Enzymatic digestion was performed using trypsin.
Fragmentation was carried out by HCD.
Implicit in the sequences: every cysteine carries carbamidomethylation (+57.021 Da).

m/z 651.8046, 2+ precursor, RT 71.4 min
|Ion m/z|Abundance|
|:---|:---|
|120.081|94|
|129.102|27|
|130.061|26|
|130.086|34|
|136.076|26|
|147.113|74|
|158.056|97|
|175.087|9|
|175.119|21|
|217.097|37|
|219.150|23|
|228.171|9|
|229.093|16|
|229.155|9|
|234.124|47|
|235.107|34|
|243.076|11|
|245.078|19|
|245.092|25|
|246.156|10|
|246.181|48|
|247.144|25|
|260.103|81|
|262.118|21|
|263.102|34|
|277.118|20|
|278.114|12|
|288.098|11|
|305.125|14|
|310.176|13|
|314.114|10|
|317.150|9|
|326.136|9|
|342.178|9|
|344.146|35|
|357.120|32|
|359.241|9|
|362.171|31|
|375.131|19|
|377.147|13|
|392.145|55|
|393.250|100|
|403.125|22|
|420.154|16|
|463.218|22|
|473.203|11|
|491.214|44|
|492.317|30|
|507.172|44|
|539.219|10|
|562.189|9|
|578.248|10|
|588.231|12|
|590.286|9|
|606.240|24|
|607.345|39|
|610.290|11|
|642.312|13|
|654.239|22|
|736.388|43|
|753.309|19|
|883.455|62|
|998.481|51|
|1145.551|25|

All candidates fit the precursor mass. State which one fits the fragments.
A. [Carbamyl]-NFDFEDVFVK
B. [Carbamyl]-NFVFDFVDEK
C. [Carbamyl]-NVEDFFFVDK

A: [Carbamyl]-NFDFEDVFVK. Looking at matched b and y ions, we get 12 for A, 5 for B and 3 for C.

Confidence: confident, 99%
Interpreted peaks: {"F immonium": 120.08, "y1-H2O": 129.10, "a1": 130.06, "y1-NH3": 130.09, "y1": 147.11, "b1": 158.06, "int. VF-CO": 219.15, "y2-H2O": 228.17, "y2-NH3": 229.16, "int. FD-CO": 235.11, "int. ED": 245.08, "y2": 246.18, "int. VF": 247.14, "int. FD": 263.10, "int. FE": 277.12, "b2-NH3": 288.10, "b2": 305.13, "int. EDV-H2O": 326.14, "int. EDV": 344.15, "int. DVF": 362.17, "int. DFE": 392.15, "y3": 393.25, "b3-NH3": 403.13, "b3": 420.15, "int. FEDV": 491.21, "y4": 492.32, "int. DFED": 507.17, "y5": 607.35, "y6": 736.39, "y7": 883.46, "y8": 998.48, "y9": 1145.55}